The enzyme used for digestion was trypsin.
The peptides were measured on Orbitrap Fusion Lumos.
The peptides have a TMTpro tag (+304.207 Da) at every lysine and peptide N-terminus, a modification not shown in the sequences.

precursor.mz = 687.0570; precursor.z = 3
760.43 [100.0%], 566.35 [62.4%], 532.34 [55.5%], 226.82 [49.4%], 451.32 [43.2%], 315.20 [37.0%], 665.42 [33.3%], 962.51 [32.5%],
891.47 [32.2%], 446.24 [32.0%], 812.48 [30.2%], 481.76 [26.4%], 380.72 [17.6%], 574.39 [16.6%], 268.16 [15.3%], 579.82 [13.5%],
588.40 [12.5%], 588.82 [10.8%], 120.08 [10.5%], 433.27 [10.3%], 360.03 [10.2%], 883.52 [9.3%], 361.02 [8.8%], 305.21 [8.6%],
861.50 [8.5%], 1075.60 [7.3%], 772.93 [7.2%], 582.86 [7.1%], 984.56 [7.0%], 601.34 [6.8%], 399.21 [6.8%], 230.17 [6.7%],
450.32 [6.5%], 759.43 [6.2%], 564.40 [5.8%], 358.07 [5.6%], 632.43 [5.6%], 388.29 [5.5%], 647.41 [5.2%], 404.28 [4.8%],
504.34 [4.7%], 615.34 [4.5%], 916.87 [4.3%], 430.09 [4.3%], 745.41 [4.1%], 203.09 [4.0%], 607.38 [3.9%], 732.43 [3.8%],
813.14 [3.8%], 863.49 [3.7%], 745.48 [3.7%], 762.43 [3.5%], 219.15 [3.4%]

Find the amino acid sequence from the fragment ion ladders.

With a charge of 3+, the precursor at m/z 687.0570 amounts to 2058.149 Da as a neutral molecule.

We read the y series from the C-terminus, starting from water plus a proton (19.018):
y1 451.32: +432.30 = K(+304.21)
y2 566.35: +115.03 = D
y3 665.42: +99.07 = V
y4 812.48: +147.06 = F
y5 883.52: +71.04 = A
y6 984.56: +101.04 = T
Difference between MH+ and the last y ion: 1074.60 = residues left unassigned

Stepping through the b ions from the N-terminus, beginning from a proton (1.007):
b1 433.27: +432.26 = Q with the terminal +304.21
b2 532.34: +99.07 = V
b4 760.43: +228.09 = a gap that fits M + P, or N + N (order open)
b5 891.47: +131.04 = M
b6 962.51: +71.04 = A
b7 1075.60: +113.09 = L/I

From these steps alone: QV[228.09 Da]MALTAFVDK. Leu and Ile weigh the same, so both are written L.

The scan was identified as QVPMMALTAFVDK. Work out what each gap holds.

228.09: PM, 228.093 by calculation
Whole peptide: calculated 2058.150 Da, measured 2058.149.

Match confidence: 99%
Matched peaks: [(120.08, "Imm-F"), (203.09, "MA internal"), (305.21, "intact tag"), (433.27, "b1"), (451.32, "y1"), (504.34, "a2"), (532.34, "b2"), (566.35, "y2"), (647.41, "y3-18"), (665.42, "y3"), (760.43, "b4"), (812.48, "y4"), (883.52, "y5"), (891.47, "b5"), (962.51, "b6"), (984.56, "y6"), (1075.60, "b7")]